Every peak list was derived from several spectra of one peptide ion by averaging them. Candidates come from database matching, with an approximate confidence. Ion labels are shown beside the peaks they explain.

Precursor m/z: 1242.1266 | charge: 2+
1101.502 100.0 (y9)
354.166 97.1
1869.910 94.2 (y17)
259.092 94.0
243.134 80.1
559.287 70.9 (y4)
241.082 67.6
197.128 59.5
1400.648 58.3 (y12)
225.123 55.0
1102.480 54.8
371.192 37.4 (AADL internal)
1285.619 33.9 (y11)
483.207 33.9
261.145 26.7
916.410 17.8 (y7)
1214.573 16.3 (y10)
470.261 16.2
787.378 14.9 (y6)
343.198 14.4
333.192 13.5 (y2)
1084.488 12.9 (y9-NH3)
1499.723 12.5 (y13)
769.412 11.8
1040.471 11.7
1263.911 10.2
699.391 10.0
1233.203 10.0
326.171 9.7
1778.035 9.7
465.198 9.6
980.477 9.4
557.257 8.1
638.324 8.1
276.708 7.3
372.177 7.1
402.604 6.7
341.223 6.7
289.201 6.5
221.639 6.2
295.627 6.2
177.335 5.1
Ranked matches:
1. GRMLRAADLVDALGQENNPEWK | 90%
Modified residues: none; Matched intensity: 39%; Cleavages seen: 10 of 21; From protein: Respiratory nitrate reductase 1 alpha chain (narG, P09152); Protein's organism: Escherichia coli; Order not fixed by the main ion series: G1-R5, A6-L9, G14-Q15, P19-E20, W21-K22

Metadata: The biological source of the sample is Escherichia coli. Fragmentation was done with HCD.